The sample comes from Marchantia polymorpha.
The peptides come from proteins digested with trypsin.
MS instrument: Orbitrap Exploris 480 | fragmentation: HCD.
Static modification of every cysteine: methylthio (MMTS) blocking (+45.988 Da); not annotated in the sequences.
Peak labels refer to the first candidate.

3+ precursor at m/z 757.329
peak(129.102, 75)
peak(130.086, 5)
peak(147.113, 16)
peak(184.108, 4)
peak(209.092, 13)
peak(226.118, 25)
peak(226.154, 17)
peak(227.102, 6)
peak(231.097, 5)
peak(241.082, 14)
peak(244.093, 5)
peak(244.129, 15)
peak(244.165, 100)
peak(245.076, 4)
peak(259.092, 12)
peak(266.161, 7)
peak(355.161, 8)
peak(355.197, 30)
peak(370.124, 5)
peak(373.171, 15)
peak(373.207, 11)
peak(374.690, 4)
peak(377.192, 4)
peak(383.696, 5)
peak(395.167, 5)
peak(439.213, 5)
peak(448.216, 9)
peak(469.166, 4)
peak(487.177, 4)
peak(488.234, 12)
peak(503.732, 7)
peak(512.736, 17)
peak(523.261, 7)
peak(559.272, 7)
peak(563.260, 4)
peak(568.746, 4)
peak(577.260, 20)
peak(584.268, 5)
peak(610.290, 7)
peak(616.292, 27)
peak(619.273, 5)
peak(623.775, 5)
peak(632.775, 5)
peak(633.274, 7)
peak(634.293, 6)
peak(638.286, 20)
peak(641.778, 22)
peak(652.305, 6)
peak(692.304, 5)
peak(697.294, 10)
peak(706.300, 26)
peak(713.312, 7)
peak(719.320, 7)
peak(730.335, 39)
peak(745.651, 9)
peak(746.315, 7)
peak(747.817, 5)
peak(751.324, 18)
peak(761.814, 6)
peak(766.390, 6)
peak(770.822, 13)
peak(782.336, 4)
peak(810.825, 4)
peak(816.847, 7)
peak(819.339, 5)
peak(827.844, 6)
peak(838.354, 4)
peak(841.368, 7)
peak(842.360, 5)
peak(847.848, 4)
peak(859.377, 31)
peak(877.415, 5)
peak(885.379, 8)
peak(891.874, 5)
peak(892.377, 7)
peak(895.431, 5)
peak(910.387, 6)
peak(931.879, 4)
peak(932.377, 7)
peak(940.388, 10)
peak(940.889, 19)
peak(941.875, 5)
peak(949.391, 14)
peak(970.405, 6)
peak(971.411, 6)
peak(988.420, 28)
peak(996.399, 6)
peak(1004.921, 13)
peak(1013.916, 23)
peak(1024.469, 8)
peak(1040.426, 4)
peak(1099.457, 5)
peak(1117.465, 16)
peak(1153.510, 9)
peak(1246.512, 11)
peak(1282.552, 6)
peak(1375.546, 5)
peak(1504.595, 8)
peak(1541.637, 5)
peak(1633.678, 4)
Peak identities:
147.113  y1
244.165  y2
373.207  y3
488.234  y4
559.272  y5
616.292  y6
730.335  y7
859.377  y8
988.420  y9
1117.465  y10
1246.512  y11
1375.546  y12
1504.595  y13
816.847  y14^2+
885.379  y15^2+
633.274  y16^3+
244.129  b2
373.171  b3
638.286  b5
766.390  b6
383.696  b6^2+
895.431  b7
448.216  b7^2+
1024.469  b8
512.736  b8^2+
1153.510  b9
577.260  b9^2+
1282.552  b10
641.778  b10^2+
706.300  b11^2+
770.822  b12^2+
827.844  b13^2+
891.874  b15^2+
949.391  b16^2+
1013.916  b17^2+
129.102  y1-H2O
130.086  y1-NH3
226.154  y2-H2O
355.197  y3-H2O
713.312  y7-NH3
841.368  y8-H2O
842.360  y8-NH3
970.405  y9-H2O
1099.457  y10-H2O
226.118  b2-H2O
227.102  b2-NH3
355.161  b3-H2O
374.690  b6-H2O^2+
877.415  b7-H2O
439.213  b7-H2O^2+
503.732  b8-H2O^2+
568.746  b9-NH3^2+
632.775  b10-H2O^2+
697.294  b11-H2O^2+
761.814  b12-H2O^2+
847.848  b14-NH3^2+
940.388  b16-H2O^2+
610.290  a5
751.324  precursor-H2O^3+
231.097  internal-EE-CO
241.082  internal-EE-H2O
244.093  internal-EN
245.076  internal-DE
259.092  internal-EE
266.161  internal-HK
395.167  internal-EQH
523.261  internal-KEQH
892.377  b15^2+ 13C
940.889  b16-H2O^2+ 13C
971.411  y9-H2O 13C
Best candidate: DKEQHKEEEEEENGADEPK
Estimated confidence: 0.99
Other contenders: none
Mods: none; Backbone bonds with an ion: 17 of 18